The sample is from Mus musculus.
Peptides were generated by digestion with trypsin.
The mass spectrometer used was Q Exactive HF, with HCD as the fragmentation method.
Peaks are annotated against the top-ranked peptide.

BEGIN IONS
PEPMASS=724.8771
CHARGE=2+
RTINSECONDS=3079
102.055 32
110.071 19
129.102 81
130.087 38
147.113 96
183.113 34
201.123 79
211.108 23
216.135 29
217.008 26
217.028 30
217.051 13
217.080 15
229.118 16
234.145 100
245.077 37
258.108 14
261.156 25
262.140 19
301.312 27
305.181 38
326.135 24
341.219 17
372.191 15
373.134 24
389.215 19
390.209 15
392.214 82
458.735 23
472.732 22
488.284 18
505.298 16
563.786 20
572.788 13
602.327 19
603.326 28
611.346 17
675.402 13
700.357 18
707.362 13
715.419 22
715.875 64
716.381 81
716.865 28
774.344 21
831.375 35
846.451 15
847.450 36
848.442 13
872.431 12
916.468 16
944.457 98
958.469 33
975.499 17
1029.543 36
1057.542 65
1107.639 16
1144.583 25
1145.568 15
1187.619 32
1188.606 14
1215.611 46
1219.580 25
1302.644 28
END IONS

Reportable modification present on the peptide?
Negative.

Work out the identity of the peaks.
147.11 (y1), 234.15 (y2), 305.18 (y3), 392.21 (y4), 505.30 (y5), 675.40 (y7), 831.38 (b7), 944.46 (b8), 472.73 (b8++), 1057.54 (b9), 1144.58 (b10), 572.79 (b10++), 1215.61 (b11), 1302.64 (b12), 129.10 (y1-H2O), 130.09 (y1-NH3), 216.14 (y2-H2O), 563.79 (b10-H2O++), 916.47 (a8), 1029.54 (a9), 1187.62 (a11), 715.88 (precursor-H2O++), 183.11 (IS-H2O internal), 201.12 (IS internal), 102.06 (immonium E), 716.38 (precursor-H2O++ iso1)

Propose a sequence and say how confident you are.
NSRWTEGLISASK
ID confidence: firm
Likely interfering peptide: EVDEQMLNVQNK/2 at m/z 723.85, with 229.12 (b2), 261.16 (y2), 389.22 (y3), 488.28 (y4), 602.33 (y5), 846.45 (y7)